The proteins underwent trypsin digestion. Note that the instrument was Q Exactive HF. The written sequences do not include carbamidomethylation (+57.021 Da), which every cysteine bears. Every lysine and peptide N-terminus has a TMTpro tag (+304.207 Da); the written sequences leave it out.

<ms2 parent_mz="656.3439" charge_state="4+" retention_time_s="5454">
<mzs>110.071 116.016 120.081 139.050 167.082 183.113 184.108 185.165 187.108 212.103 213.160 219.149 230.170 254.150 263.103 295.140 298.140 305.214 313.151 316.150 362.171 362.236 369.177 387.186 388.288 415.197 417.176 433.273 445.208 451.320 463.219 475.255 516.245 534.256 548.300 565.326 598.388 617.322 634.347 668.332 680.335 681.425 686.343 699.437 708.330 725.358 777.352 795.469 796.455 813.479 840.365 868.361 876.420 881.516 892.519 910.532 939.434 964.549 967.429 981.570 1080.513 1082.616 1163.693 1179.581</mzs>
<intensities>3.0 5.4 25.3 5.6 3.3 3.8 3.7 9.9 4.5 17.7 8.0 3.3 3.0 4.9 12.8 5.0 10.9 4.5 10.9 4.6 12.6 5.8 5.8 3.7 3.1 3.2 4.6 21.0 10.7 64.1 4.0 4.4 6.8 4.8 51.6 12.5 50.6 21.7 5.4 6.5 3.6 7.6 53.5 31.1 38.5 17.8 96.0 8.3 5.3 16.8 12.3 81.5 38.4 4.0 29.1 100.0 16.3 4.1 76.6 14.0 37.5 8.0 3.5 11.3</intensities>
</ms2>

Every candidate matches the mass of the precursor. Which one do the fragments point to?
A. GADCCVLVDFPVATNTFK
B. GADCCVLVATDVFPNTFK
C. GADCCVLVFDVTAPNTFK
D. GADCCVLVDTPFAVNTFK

The answer is C. Matched b and y ions by option: 12 for A, 13 for B, 15 for C and 12 for D.

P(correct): 0.99
Identified fragments: 910.532 y5; 868.361 b5; 967.429 b6; 451.320 y1; 548.300 b3; 598.388 y2; 708.330 b4; 1080.513 b7; 699.437 y3; 892.519 y5-H2O; 120.081 imm. F; 433.273 b2; 212.103 int. PN; 813.479 y4; 939.434 a6; 981.570 y6; 263.103 int. FD; 362.171 int. VFD; 840.365 a5; 1179.581 b8; 313.151 int. PNT; 298.140 int. DVT-H2O; 185.165 int. VL-CO; 795.469 y4-H2O; 213.160 int. VL; 1082.616 y7; 681.425 y3-H2O; 362.236 b1; 796.455 y4-NH3; 295.140 int. PNT-H2O; 316.150 int. DVT; 305.214 intact tag; 475.255 int. LVFD; 964.549 y6-NH3; 463.219 int. FDVT; 387.186 int. DVTA; 184.108 int. PN-CO; 680.335 a4